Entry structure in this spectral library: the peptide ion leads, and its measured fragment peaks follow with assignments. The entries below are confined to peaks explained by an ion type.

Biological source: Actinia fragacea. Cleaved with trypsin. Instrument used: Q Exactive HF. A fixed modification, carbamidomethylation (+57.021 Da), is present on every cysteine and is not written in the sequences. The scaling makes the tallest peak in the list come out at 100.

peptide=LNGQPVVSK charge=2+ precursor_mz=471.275
101.071 : 24% (Q immonium)
129.102 : 100% (y1-H2O)
130.086 : 27% (y1-NH3)
147.113 : 51% (y1)
211.107 : 13% (b2-NH3)
228.134 : 15% (b2)
234.144 : 15% (y2)
285.155 : 20% (b3)
296.196 : 11% (PVV internal)
325.185 : 19% (QPV internal)
333.213 : 16% (y3)
529.333 : 67% (y5)
714.412 : 34% (y7)
828.457 : 18% (y8)
Probability correct: 0.99

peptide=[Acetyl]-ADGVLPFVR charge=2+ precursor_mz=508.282
114.055 : 24% (b1)
120.081 : 15% (F immonium)
173.055 : 7% (DG internal)
175.119 : 19% (y1)
183.149 : 7% (LP-CO internal)
211.144 : 9% (LP internal)
229.081 : 47% (b2)
245.128 : 6% (PF internal)
257.160 : 5% (y2-NH3)
259.657 : 7% (y4++)
272.124 : 11% (DGV internal)
286.103 : 87% (b3)
357.176 : 12% (a4)
367.161 : 3% (b4-H2O)
385.171 : 17% (b4)
421.254 : 4% (y3)
501.279 : 9% (y4-NH3)
518.307 : 100% (y4)
614.364 : 5% (y5-NH3)
631.391 : 92% (y5)
730.458 : 10% (y6)
787.480 : 18% (y7)
902.508 : 8% (y8)
Probability correct: 0.99

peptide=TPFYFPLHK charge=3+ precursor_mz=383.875
110.071 : 18% (H immonium)
120.081 : 100% (F immonium)
129.102 : 12% (y1-H2O)
130.086 : 6% (y1-NH3)
136.075 : 14% (Y immonium)
147.112 : 9% (y1)
171.112 : 7% (a2)
217.133 : 13% (PF-CO internal)
245.128 : 14% (PF internal)
247.657 : 4% (y4++)
251.150 : 7% (LH internal)
266.160 : 8% (y2-H2O)
283.143 : 12% (FY-CO internal)
284.171 : 17% (y2)
311.138 : 6% (FY internal)
346.175 : 13% (b3)
348.201 : 5% (PLH internal)
397.254 : 7% (y3)
408.191 : 8% (PFY internal)
481.243 : 5% (a4)
494.307 : 19% (y4)
509.237 : 5% (b4)
555.259 : 4% (PFYF internal)
641.373 : 6% (y5)
804.443 : 5% (y6)
Probability correct: 0.99